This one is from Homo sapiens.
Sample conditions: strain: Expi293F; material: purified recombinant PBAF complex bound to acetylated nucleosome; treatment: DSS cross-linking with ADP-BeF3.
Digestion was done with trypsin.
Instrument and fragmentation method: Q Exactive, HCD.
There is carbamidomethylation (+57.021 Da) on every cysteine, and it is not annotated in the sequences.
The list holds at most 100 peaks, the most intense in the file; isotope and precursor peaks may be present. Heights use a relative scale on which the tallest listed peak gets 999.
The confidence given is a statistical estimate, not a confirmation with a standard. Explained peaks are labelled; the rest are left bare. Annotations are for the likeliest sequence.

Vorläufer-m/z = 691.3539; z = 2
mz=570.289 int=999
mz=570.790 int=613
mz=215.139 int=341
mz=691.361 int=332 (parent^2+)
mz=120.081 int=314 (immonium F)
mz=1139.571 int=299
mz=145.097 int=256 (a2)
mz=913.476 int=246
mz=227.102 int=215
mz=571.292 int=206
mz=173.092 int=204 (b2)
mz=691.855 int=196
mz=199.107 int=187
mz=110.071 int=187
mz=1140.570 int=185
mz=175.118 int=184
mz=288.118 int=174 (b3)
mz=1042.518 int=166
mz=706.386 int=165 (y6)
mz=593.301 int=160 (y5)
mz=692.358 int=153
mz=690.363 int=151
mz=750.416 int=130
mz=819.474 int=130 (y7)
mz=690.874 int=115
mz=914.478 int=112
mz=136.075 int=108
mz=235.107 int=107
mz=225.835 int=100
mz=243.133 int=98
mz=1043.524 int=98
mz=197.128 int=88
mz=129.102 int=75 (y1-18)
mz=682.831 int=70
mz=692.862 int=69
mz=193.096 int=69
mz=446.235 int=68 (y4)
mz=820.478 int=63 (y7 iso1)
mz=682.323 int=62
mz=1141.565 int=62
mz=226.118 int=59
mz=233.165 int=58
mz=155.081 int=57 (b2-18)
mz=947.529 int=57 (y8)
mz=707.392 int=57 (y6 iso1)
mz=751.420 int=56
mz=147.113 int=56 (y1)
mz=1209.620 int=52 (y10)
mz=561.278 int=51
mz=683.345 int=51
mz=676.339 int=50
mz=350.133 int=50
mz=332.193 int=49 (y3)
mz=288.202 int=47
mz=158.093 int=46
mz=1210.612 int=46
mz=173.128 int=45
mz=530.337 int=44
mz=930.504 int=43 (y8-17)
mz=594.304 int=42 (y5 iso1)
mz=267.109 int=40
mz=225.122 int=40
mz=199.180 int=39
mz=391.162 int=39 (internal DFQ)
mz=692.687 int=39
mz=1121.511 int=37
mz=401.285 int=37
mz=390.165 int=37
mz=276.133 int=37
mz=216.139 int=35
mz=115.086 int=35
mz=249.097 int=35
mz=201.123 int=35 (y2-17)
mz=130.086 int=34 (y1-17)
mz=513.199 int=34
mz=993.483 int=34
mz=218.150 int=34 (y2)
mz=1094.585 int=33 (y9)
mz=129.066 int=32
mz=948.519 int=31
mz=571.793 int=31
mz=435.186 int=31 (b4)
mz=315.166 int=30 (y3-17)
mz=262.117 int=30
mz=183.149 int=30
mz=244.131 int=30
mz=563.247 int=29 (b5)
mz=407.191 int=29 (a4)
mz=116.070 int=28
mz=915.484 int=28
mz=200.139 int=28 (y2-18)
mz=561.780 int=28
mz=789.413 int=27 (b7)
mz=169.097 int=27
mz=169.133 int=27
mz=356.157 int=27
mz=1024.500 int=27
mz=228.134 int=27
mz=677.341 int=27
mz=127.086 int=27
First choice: TADFQLLFNNAK 99%
Chemical formula: C63H96N16O19 | Bonds covered: 10 of 11 | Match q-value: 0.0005 | Protein: Protein polybromo-1 (PBRM1, Q86U86) | Observed mass: 1380.693 Da | Stretches of unproven order: T1-A2